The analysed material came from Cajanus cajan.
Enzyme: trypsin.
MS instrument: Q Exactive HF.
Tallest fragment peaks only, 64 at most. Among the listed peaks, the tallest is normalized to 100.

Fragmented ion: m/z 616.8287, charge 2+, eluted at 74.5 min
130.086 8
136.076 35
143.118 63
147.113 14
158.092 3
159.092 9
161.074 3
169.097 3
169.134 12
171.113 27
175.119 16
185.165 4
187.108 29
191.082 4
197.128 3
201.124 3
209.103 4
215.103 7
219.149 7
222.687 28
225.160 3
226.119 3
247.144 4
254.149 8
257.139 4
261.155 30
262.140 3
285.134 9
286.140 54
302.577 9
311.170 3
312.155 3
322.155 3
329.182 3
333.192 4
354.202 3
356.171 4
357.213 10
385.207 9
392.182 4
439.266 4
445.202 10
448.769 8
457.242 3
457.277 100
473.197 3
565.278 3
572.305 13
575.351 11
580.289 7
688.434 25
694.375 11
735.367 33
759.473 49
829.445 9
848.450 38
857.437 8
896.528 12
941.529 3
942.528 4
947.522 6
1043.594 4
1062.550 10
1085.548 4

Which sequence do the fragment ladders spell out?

The precursor has m/z 616.8287 and charge 2+, which gives a neutral mass of 1231.643 Da.

y ladder as read from the C-terminus, with water plus a proton (19.018) as the base:
y1 147.113: +128.095 = K
y ion 261.155: +114.042 = maybe N, or G + G
y ion 457.277: +196.122 = a gap that may be P + V (this step gives no order)
y ion 572.305: +115.028 = D
y ion 735.367: +163.062 = Y
y ion 848.450: +113.083 = L/I
y ion 947.522: +99.072 = V
y ion 1062.550: +115.028 = D
End of the y ladder to MH+: 170.10 = a gap that may be A + V, or G + L/I (this step gives no order)

From a start of one proton (1.007), the b ions read from the N-terminal end:
b2 171.113: +170.106 = a gap that may be A + V, or G + L/I (this step gives no order)
b3 286.140: +115.027 = D
b4 385.207: +99.067 = V

That gives {170.106}DVLYD{196.122}{114.042}K; these steps do not settle the rest. L = Leu or Ile.

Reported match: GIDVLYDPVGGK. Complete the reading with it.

170.106 = GI (calculated 170.106)
196.122 = PV (calculated 196.121)
114.042 = GG (calculated 114.043)
Its calculated mass is 1231.645 Da, and the precursor gives 1231.643.

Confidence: high
Fragment assignments: y1-NH3 at 130.086 | immonium Y at 136.076 | a2 at 143.118 | y1 at 147.113 | int. PV-CO at 169.134 | b2 at 171.113 | y2-NH3 at 187.108 | int. PV at 197.128 | int. DV at 215.103 | int. PVG at 254.149 | y3 at 261.155 | b3 at 286.140 | int. PVGG at 311.170 | int. DPV at 312.155 | a4 at 357.213 | b4 at 385.207 | int. LYD at 392.182 | y5 at 457.277 | y6 at 572.305 | y7 at 735.367 | y8 at 848.450 | y9 at 947.522 | y10 at 1062.550